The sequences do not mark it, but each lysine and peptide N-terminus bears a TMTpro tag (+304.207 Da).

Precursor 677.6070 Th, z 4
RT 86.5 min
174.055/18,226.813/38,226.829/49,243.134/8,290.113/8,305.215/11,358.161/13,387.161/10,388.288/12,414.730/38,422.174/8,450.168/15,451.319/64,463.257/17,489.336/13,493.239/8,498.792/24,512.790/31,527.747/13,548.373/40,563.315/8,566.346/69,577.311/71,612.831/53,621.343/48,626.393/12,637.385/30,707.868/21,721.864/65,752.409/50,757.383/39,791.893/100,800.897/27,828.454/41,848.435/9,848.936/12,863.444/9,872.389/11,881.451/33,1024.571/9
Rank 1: ALHSDPVEAW(diox)ASIIEDADK
Est. probability: 0.90
Molecular formula: C107[13C]14H189N25[15N]4O40 | Monoisotopic mass: 2706.3998 Da | Precursor mass error: -0.3 ppm
What each peak is:
- b12-H2O++, 791.89
- b8++, 577.31
- y2, 566.35
- b10++, 721.86
- y1, 451.32
- b9++, 612.83
- y4, 752.41
- b5, 828.45
- b11++, 757.38
- b5++, 414.73
- y5, 881.45
- b7++, 512.79
- y3, 637.39
- b12++, 800.90
- b6++, 463.26
- internal IED, 358.16
- b2, 489.34
- b3, 626.39
- b13-H2O++ isotope, 848.94
- intact tag, 305.22
- y5-H2O, 863.44
- b13-H2O++, 848.44
- b7, 1024.57
- internal AW(diox), 290.11
- internal IE, 243.13

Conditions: Protease for the digest: trypsin. The instrument in this experiment was Orbitrap Fusion Lumos.